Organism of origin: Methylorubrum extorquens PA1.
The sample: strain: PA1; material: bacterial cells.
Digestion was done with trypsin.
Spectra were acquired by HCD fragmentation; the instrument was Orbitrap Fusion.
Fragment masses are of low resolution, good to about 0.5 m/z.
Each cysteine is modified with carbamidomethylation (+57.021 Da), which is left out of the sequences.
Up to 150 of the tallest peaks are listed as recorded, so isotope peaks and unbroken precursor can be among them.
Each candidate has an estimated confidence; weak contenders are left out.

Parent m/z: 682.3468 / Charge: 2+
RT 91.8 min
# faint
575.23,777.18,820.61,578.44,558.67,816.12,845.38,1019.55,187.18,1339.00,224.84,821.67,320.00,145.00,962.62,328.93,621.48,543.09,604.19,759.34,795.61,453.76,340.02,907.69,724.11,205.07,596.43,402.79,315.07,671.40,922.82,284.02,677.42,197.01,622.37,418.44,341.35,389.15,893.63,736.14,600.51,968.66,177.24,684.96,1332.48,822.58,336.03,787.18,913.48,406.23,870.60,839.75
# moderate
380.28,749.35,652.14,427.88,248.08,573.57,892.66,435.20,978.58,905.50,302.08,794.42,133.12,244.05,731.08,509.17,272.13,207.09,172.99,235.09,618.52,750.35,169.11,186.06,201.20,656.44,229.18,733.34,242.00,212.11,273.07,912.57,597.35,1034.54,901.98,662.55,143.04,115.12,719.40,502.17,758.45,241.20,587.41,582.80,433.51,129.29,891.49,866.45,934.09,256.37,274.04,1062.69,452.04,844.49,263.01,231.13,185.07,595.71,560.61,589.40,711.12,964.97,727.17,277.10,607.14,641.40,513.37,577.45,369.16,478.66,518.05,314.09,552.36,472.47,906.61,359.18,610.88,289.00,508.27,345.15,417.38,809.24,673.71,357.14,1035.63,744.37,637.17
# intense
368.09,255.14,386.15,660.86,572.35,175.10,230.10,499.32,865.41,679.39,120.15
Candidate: [Carbamyl]-AASLLADKVGFDN
Conf.: 0.90
PTMs: carbamylation on the N-terminus
Mass error: +0.8 ppm
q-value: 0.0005
Stretches of unproven order: S3-L4, K8-V9, G10-F11
Assignments:
y_1 +N: 133.12
y_2 +D: 248.08
y_6: 679.39
y_7 +D: 794.42
y_8 +A: 865.41
y_9 +L: 978.58
b_1 +[Carbamyl]-A: 115.12
b_2 +A: 186.06
b_4 +SL: 386.15
b_5 +L: 499.32
b_9: 912.57
y_2-H2O: 230.10
y_4-NH3: 435.20
b_3-H2O: 255.14
b_4-H2O: 368.09
b_6-H2O: 552.36
imm(F): 120.15
b_4-H2O isotope: 369.16
y_7 isotope: 795.61
y_8 isotope: 866.45
b_9 isotope: 913.48